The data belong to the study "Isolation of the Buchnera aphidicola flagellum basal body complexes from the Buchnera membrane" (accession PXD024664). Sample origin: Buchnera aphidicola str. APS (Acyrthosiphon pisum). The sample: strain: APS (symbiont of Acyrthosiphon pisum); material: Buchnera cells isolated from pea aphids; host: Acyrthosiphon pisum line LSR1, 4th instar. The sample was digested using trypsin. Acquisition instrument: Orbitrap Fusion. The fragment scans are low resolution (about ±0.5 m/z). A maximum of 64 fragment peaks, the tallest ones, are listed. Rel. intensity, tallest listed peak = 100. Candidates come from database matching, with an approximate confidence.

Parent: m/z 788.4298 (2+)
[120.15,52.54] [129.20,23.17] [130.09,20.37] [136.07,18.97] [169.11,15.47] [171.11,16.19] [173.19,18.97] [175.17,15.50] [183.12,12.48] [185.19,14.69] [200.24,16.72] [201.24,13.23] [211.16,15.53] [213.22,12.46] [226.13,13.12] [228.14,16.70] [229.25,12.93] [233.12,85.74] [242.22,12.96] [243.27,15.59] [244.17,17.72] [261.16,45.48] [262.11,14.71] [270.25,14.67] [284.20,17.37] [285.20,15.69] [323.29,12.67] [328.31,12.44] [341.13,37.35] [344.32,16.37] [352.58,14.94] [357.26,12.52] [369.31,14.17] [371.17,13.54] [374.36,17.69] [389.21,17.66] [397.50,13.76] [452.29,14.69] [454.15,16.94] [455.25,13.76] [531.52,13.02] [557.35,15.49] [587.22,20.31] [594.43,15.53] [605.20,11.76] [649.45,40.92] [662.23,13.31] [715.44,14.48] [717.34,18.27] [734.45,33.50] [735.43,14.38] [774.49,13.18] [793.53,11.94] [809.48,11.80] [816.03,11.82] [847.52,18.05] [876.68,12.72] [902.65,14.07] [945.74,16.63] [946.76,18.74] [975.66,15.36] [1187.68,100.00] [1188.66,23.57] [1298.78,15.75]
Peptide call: FIQPDQIFNVNIK
Estimated probability: 99%
Mods: none
Formula: C74H114N18O20
Theoretical neutral mass: 1574.8457 Da
Precursor mass error: -0.4 ppm
Intensity explained: 40%
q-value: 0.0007
Protein match: NH(3)-dependent NAD(+) synthetase (nadE, P57271)
Neutral mass: 1574.845 Da
Order not shown by the fragments: F1-I2, P4-D5, F8-V10, N11-K13
Annotated peaks:
y1-H2O+: 129.20
a2+: 233.12
y2-H2O+: 242.22
y2-NH3+ or b2-H2O+: 243.27
b2+: 261.16
y3-NH3+: 357.26
b3-H2O+: 371.17
y3+: 374.36
b3+: 389.21
y10++: 594.43
y11-H2O++: 649.45
y6+: 734.45
y6+ M+1: 735.43
y7+: 847.52
y8+: 975.66
y10+: 1187.68
y10+ M+1: 1188.66